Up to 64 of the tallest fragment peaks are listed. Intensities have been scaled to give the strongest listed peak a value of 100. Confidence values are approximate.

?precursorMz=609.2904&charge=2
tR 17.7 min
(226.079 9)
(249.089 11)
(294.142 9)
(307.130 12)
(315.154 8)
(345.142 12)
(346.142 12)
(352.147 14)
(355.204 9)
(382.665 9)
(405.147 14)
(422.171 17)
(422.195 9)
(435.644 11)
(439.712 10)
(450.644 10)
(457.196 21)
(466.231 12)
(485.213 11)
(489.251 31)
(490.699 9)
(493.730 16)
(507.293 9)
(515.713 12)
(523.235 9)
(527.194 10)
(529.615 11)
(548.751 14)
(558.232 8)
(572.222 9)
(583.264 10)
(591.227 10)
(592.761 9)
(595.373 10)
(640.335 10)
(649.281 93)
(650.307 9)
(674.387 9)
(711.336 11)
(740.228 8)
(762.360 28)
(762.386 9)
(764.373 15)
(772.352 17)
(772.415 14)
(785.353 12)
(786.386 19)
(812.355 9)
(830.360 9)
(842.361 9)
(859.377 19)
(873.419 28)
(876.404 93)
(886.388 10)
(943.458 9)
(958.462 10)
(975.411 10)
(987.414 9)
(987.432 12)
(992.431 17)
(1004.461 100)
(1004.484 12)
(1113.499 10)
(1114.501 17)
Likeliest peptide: NVQNIC[Carbamidomethyl]WQR
ID confidence: 0.99
Mods: carbamidomethylation on C6
Chemical formula: C51H80N18O15S
Bonds covered: 5 of 8
Neutral mass: 1216.566 Da
Order taken from the database: N1-V2, W7-R9
Annotation:
(226.079 9) (?)
(249.089 11) (?)
(294.142 9) (?)
(307.130 12) (?)
(315.154 8) (?)
(345.142 12) (?)
(346.142 12) (?)
(352.147 14) (?)
(355.204 9) (?)
(382.665 9) (?)
(405.147 14) (?)
(422.171 17) (?)
(422.195 9) (?)
(435.644 11) (?)
(439.712 10) (?)
(450.644 10) (?)
(457.196 21) (?)
(466.231 12) (?)
(485.213 11) (?)
(489.251 31) (y3)
(490.699 9) (?)
(493.730 16) (?)
(507.293 9) (?)
(515.713 12) (?)
(523.235 9) (?)
(527.194 10) (?)
(529.615 11) (?)
(548.751 14) (?)
(558.232 8) (?)
(572.222 9) (?)
(583.264 10) (?)
(591.227 10) (?)
(592.761 9) (?)
(595.373 10) (?)
(640.335 10) (?)
(649.281 93) (y4)
(650.307 9) (?)
(674.387 9) (?)
(711.336 11) (?)
(740.228 8) (?)
(762.360 28) (y5)
(762.386 9) (?)
(764.373 15) (?)
(772.352 17) (?)
(772.415 14) (?)
(785.353 12) (?)
(786.386 19) (?)
(812.355 9) (?)
(830.360 9) (?)
(842.361 9) (?)
(859.377 19) (y6-17)
(873.419 28) (?)
(876.404 93) (y6)
(886.388 10) (?)
(943.458 9) (?)
(958.462 10) (?)
(975.411 10) (?)
(987.414 9) (?)
(987.432 12) (y7-17)
(992.431 17) (?)
(1004.461 100) (y7)
(1004.484 12) (?)
(1113.499 10) (?)
(1114.501 17) (?)

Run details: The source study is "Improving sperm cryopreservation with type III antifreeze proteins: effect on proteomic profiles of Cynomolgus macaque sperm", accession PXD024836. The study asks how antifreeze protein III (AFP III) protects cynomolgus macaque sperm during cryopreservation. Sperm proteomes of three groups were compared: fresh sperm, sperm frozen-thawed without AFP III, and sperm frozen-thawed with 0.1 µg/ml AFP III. The peptides result from digestion with trypsin. The mass spectrometer was timsTOF Pro.